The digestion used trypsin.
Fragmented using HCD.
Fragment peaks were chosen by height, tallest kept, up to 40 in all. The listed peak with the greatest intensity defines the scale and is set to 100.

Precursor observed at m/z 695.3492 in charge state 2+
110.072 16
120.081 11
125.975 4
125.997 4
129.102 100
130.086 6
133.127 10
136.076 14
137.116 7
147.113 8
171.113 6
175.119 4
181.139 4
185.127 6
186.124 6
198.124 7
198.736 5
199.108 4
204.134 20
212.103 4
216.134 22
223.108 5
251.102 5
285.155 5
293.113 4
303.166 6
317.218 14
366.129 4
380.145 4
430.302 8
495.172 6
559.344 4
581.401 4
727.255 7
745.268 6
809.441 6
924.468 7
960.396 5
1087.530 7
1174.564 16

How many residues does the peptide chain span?
Number of residues: 12.

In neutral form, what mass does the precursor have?
1388.684 Da, the result of (m/z minus 1.00728) times 2.

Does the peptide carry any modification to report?
No reportable modification.

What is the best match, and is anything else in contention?
SKSYDSYEILGK
Confidence: confident, 99%
Also possible: none found

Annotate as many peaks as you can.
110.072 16 unassigned
120.081 11 unassigned
125.975 4 unassigned
125.997 4 unassigned
129.102 100 y1-H2O
130.086 6 y1-NH3
133.127 10 unassigned
136.076 14 imm(Y)
137.116 7 unassigned
147.113 8 y1
171.113 6 internal LG
175.119 4 unassigned
181.139 4 unassigned
185.127 6 unassigned
186.124 6 y2-H2O
198.124 7 b2-H2O
198.736 5 unassigned
199.108 4 b2-NH3
204.134 20 y2
212.103 4 unassigned
216.134 22 b2
223.108 5 internal SY-CO
251.102 5 internal SY
285.155 5 b3-H2O
293.113 4 internal YE
303.166 6 b3
317.218 14 y3
366.129 4 internal SYD
380.145 4 internal SYE
430.302 8 y4
495.172 6 internal DSYE
559.344 4 y5
581.401 4 unassigned
727.255 7 unassigned
745.268 6 unassigned
809.441 6 y7
924.468 7 y8
960.396 5 b8
1087.530 7 y9
1174.564 16 y10

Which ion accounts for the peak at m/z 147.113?
The signal at m/z 147.113 is annotated y1: the last residue (K), charge 1+.

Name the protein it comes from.
Small subunit processome component 20 homolog (UTP20, O75691), residues 1959 to 1970.

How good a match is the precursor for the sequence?
Calc. m/z 695.3485, error +1.1 ppm.

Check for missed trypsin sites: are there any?
Uncut after K2; total 1.